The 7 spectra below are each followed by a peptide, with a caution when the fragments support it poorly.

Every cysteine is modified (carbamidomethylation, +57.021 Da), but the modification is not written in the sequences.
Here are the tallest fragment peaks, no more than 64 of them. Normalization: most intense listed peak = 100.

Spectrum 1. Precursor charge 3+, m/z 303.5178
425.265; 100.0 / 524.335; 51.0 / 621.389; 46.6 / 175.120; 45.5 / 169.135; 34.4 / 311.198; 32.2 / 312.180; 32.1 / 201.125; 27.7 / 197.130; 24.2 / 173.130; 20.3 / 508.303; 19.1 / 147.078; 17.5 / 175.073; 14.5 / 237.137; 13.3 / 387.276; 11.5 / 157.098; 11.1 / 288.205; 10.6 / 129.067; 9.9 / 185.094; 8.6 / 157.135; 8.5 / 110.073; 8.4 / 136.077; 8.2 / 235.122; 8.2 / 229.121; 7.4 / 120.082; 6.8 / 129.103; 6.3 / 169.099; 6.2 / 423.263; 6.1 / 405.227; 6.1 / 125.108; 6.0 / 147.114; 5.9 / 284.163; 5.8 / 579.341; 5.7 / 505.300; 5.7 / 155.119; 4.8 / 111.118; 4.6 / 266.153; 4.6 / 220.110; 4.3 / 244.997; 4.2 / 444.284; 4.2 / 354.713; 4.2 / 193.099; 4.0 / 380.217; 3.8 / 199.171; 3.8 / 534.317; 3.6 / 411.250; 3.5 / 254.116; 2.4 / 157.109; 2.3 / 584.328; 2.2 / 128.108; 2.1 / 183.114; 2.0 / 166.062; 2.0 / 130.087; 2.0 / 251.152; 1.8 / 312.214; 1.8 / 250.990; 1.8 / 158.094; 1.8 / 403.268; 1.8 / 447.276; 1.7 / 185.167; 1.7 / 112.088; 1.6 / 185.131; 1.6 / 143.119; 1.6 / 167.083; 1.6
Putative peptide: LSSPVLHR (leaning); alternatively LSSPVHIR (doubtful)
Assignments, assuming the first: 110.073 (imm. H), 112.088 (imm. R-17), 147.078 (int. SS-28), 157.098 (int. SP-28), 157.109 (y1-18), 158.094 (y1-17), 167.083 (int. SP-18), 169.135 (int. PV-28), 173.130 (a2), 175.073 (int. SS), 175.120 (y1), 183.114 (b2-18), 185.094 (int. SP), 197.130 (int. PV), 201.125 (b2), 251.152 (int. LH), 266.153 (int. SPV-18), 284.163 (int. SPV), 311.198 (y5^2), 312.180 (y2), 354.713 (y6^2), 425.265 (y3), 447.276 (int. PVLH), 524.335 (y4), 621.389 (y5)

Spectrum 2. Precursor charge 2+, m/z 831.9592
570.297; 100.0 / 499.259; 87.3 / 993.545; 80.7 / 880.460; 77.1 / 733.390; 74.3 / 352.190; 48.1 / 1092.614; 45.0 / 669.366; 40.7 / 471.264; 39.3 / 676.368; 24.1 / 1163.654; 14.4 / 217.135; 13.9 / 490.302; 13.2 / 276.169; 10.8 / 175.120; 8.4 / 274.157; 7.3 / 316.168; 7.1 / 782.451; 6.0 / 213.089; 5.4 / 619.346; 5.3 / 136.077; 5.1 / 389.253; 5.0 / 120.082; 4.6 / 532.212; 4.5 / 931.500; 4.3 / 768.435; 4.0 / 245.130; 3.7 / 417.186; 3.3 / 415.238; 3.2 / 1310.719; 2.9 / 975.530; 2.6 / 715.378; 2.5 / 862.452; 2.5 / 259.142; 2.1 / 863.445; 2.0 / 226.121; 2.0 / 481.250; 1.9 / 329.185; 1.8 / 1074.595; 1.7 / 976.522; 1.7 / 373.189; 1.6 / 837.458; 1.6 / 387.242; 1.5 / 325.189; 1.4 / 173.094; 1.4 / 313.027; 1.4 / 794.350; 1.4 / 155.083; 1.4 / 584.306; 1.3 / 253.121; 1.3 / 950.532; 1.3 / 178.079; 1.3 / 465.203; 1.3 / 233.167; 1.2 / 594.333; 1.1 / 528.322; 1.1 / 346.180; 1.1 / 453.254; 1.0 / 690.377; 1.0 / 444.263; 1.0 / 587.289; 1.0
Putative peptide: VVGPFAVLFGGETLTR (fairly confident)
Mods: none; Precursor error: -6.2 ppm; Order not fixed by the main ion series: V1-P4
Assignments: 120.082 (imm. F), 155.083 (int. GP), 175.120 (y1), 217.135 (int. PF-28), 245.130 (int. PF), 259.142 (y2-17), 276.169 (y2), 316.168 (int. PFA), 373.189 (int. GPFA), 389.253 (y3), 415.238 (int. PFAV), 490.302 (y4), 528.322 (int. PFAVL), 619.346 (y5), 676.368 (y6), 715.378 (y7-18), 733.390 (y7), 862.452 (y8-18), 880.460 (y8), 975.530 (y9-18), 976.522 (y9-17), 993.545 (y9), 1074.595 (y10-18), 1092.614 (y10), 1163.654 (y11), 1310.719 (y12)

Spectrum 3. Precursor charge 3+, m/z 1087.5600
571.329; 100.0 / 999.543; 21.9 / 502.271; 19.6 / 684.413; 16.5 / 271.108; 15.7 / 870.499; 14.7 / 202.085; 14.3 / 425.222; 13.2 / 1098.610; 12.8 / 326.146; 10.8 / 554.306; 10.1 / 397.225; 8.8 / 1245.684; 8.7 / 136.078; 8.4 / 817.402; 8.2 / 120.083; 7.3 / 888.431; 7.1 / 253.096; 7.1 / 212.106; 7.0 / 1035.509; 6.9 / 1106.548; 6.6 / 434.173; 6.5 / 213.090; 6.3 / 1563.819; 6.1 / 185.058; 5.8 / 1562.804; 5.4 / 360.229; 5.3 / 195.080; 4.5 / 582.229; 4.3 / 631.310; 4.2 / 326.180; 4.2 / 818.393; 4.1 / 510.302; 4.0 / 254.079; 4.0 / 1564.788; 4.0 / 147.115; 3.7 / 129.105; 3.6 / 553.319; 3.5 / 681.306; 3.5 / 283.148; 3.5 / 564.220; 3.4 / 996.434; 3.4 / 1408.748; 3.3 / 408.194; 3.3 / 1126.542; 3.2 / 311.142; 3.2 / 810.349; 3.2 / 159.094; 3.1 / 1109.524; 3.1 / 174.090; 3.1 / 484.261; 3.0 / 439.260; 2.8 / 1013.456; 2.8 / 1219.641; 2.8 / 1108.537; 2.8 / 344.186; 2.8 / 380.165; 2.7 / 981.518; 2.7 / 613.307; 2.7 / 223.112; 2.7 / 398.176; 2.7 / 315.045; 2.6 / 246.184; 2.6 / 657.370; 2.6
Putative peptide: [Acetyl]-KEVDQQLLSVQTRNSSCFVEWIPNNVK (fairly confident)
Mods: acetylation on the N-terminus; Precursor error: +8.8 ppm; Order not fixed by the main ion series: K1-C17, P23-N24
Assignments: 120.083 (imm. F), 129.105 (y1-18), 147.115 (y1), 159.094 (imm. W), 174.090 (int. NS-28), 202.085 (int. NS), 212.106 (int. PN), 246.184 (y2), 360.229 (y3), 425.222 (int. PNNV), 554.306 (y5-17), 571.329 (y5), 684.413 (y6), 870.499 (y7), 999.543 (y8), 1098.610 (y9), 1245.684 (y10)

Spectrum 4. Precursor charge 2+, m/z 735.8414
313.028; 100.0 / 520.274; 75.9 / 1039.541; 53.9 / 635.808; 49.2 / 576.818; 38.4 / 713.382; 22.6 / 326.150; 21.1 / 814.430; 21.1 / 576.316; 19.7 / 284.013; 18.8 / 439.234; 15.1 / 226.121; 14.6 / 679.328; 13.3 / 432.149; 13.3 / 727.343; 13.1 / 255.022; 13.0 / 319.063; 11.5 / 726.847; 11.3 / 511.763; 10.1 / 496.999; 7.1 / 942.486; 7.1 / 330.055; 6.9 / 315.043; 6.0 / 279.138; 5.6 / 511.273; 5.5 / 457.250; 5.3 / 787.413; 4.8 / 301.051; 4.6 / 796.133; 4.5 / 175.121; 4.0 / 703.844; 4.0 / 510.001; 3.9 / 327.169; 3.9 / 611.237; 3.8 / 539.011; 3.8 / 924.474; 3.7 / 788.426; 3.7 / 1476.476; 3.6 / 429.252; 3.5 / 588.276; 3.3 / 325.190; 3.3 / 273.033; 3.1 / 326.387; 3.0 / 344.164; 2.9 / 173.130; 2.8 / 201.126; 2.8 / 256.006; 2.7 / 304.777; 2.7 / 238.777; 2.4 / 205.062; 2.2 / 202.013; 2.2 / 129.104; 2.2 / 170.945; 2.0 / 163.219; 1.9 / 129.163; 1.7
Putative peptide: [Carbamyl]-CDLPQTHSLSNR (confident)
Mods: carbamylation on the N-terminus; Precursor error: +0.1 ppm; Order not fixed by the main ion series: C1-D2, S8-N11
Assignments: 173.130 (int. SL-28), 175.121 (y1), 201.126 (int. SL), 226.121 (int. PQ), 326.150 (int. THS), 327.169 (int. PQT), 439.234 (int. THSL), 511.273 (y9-18^2), 511.763 (y9-17^2), 520.274 (y9^2), 576.316 (y5), 576.818 (y10^2), 713.382 (y6), 726.847 (precursor-18^2), 727.343 (precursor-17^2), 814.430 (y7), 924.474 (y8-18), 942.486 (y8), 1039.541 (y9)

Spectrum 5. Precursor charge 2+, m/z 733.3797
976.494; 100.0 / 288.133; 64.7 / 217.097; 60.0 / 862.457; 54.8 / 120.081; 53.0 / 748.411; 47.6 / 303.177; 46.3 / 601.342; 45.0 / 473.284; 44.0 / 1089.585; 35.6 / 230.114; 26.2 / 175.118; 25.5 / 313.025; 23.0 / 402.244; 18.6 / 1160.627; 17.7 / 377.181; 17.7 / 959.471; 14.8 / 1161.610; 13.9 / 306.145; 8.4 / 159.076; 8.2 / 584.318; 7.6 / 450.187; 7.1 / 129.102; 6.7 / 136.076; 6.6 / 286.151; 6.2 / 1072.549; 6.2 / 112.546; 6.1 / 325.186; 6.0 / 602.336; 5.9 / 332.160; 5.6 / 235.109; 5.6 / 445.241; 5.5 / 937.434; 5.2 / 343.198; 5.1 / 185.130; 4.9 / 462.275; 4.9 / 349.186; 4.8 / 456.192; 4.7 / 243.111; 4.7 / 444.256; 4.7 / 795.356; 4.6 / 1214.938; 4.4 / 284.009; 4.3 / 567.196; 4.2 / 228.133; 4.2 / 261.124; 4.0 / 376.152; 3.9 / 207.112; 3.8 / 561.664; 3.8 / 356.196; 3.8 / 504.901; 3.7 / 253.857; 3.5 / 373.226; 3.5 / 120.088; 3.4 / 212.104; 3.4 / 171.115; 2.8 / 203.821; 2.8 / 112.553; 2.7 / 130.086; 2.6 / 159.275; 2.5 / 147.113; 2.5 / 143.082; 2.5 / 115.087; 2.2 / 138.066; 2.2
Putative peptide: FSAALNNFQAVQR (confident)
Mods: none; Precursor error: -1.7 ppm; Order not fixed by the main ion series: F1-S2
Assignments: 115.087 (int. AA-28), 120.081 (imm. F), 143.082 (int. AA), 159.076 (int. SA), 171.115 (int. AV), 175.118 (y1), 185.130 (int. AL), 207.112 (a2), 212.104 (int. SAA-18), 217.097 (b2-18), 228.133 (int. LN), 230.114 (int. SAA), 235.109 (b2), 286.151 (y2-17), 288.133 (b3-18), 303.177 (y2), 306.145 (b3), 343.198 (int. SAAL), 349.186 (a4), 377.181 (b4), 402.244 (y3), 473.284 (y4), 584.318 (y5-17), 601.342 (y5), 748.411 (y6), 862.457 (y7), 959.471 (y8-17), 976.494 (y8), 1072.549 (y9-17), 1089.585 (y9), 1160.627 (y10)

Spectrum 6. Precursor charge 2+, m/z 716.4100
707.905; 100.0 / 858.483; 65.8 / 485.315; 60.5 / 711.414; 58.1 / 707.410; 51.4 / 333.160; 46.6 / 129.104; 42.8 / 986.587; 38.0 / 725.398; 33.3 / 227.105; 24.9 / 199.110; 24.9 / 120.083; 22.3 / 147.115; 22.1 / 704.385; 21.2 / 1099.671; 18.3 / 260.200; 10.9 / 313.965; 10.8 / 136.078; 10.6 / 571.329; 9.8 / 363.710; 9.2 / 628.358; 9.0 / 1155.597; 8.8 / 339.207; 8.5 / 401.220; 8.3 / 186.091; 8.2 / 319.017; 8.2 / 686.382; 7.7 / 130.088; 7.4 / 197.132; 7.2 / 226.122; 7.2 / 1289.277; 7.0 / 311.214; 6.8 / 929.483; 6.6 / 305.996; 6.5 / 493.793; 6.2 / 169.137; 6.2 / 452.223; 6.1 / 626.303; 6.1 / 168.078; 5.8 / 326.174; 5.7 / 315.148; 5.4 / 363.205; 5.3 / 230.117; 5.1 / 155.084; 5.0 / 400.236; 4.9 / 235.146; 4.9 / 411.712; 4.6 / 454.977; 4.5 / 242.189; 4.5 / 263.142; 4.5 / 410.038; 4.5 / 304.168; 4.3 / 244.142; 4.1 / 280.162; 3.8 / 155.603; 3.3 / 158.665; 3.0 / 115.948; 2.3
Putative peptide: QGFIKFPEPGAIK (confident)
Mods: none; Precursor error: +9.3 ppm; Order not fixed by the main ion series: Q1-G2, P7-E8, P9-A11
Assignments: 120.083 (imm. F), 129.104 (y1-18), 130.088 (y1-17), 147.115 (y1), 155.084 (int. PG), 168.078 (b2-18), 186.091 (b2), 199.110 (int. PE-28), 226.122 (int. PGA), 227.105 (int. PE), 242.189 (y2-18), 260.200 (y2), 315.148 (b3-18), 333.160 (b3), 339.207 (int. PGAI), 401.220 (b7-17^2), 452.223 (int. PEPGA), 485.315 (y5), 493.793 (y9^2), 704.385 (b6-17), 707.410 (precursor-18^2), 707.905 (precursor-17^2), 711.414 (y7), 858.483 (y8), 986.587 (y9), 1099.671 (y10), 1155.597 (b11-17)

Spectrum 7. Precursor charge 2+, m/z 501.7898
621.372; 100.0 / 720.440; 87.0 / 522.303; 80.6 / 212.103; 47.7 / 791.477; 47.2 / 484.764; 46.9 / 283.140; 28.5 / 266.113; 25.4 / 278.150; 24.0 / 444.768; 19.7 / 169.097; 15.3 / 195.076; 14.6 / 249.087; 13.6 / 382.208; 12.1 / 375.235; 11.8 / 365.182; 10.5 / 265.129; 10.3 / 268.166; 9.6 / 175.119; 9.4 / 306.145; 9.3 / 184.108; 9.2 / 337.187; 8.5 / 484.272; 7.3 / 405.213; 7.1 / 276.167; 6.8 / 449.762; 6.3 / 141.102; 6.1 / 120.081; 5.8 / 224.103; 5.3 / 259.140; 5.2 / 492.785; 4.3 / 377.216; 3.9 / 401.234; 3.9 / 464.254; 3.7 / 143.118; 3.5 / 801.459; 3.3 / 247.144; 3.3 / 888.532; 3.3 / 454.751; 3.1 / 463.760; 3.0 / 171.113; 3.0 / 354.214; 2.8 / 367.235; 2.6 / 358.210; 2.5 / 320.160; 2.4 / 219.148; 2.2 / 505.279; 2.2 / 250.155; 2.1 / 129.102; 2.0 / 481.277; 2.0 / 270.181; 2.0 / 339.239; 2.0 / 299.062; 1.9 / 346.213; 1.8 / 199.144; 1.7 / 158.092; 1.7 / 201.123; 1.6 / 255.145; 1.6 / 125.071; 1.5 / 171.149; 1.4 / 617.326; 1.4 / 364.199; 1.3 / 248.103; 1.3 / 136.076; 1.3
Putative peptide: NPAVVFVTR (confident)
Mods: none; Precursor error: -0.8 ppm; Order not fixed by the main ion series: none
Assignments: 120.081 (imm. F), 141.102 (int. PA-28), 143.118 (int. AV-28), 158.092 (y1-17), 169.097 (int. PA), 171.113 (int. AV), 171.149 (int. VV-28), 175.119 (y1), 184.108 (a2), 195.076 (b2-17), 199.144 (int. VV), 201.123 (int. VT), 212.103 (b2), 219.148 (int. VF-28), 247.144 (int. VF), 255.145 (a3), 259.140 (y2-17), 265.129 (b3-18), 266.113 (b3-17), 268.166 (int. PAV), 270.181 (int. AVV), 276.167 (y2), 283.140 (b3), 346.213 (int. VVF), 354.214 (a4), 358.210 (y3-17), 364.199 (b4-18), 365.182 (b4-17), 367.235 (int. PAVV), 375.235 (y3), 382.208 (b4), 444.768 (y8^2), 464.254 (b5-17), 481.277 (b5), 492.785 (precursor-18^2), 505.279 (y4-17), 522.303 (y4), 621.372 (y5), 720.440 (y6), 791.477 (y7), 888.532 (y8)

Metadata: Species of origin: Homo sapiens. Ions fragmented via HCD.